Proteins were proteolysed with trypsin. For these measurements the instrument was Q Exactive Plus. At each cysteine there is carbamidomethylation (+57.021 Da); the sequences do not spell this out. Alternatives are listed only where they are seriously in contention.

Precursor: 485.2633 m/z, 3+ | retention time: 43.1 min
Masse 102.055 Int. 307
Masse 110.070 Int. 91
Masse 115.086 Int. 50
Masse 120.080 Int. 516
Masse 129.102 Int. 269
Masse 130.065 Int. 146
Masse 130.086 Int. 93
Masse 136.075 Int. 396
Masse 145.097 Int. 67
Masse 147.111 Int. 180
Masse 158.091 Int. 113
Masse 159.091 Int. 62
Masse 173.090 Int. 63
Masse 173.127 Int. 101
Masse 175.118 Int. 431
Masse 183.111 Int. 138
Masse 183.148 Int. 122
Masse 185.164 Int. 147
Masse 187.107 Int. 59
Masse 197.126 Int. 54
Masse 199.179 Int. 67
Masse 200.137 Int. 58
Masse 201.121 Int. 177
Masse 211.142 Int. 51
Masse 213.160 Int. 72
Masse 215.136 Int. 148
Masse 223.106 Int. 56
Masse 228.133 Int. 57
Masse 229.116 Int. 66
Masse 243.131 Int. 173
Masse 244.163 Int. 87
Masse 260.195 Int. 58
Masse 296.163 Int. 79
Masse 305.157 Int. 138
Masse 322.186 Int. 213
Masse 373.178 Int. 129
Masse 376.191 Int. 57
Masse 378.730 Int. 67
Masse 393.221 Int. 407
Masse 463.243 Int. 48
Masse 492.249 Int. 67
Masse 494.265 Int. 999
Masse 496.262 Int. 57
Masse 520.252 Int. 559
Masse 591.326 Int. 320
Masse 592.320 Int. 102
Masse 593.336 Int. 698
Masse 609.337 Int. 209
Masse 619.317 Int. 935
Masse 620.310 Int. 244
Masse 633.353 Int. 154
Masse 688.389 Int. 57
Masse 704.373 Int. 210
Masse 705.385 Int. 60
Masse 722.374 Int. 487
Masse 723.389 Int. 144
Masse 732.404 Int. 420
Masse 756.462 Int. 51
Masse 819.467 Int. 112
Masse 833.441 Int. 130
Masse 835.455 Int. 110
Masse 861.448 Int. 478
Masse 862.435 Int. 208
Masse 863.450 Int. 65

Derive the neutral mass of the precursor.
By the relation M = (m/z − 1.00728) × 3, M is 1452.768 Da.

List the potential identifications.
TRDFVLEVTAFR, firm, 99%

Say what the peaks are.
| m/z | ion |
|---|---|
| 102.055 | Imm-E |
| 120.080 | Imm-F |
| 145.097 | internal TA-28 |
| 158.091 | y1-17 |
| 173.090 | internal TA |
| 173.127 | internal VT-28 |
| 175.118 | y1 |
| 183.111 | internal VT-18 |
| 185.164 | internal VL-28 |
| 201.121 | internal VT |
| 213.160 | internal VL |
| 215.136 | internal LE-28 |
| 229.116 | internal EV |
| 243.131 | internal LE |
| 305.157 | y2-17 |
| 322.186 | y2 |
| 373.178 | b3 |
| 376.191 | y3-17 |
| 393.221 | y3 |
| 494.265 | y4 |
| 520.252 | b4 |
| 591.326 | a5 |
| 593.336 | y5 |
| 619.317 | b5 |
| 704.373 | y6-18 |
| 722.374 | y6 |
| 732.404 | b6 |
| 833.441 | a7 |
| 835.455 | y7 |
| 861.448 | b7 |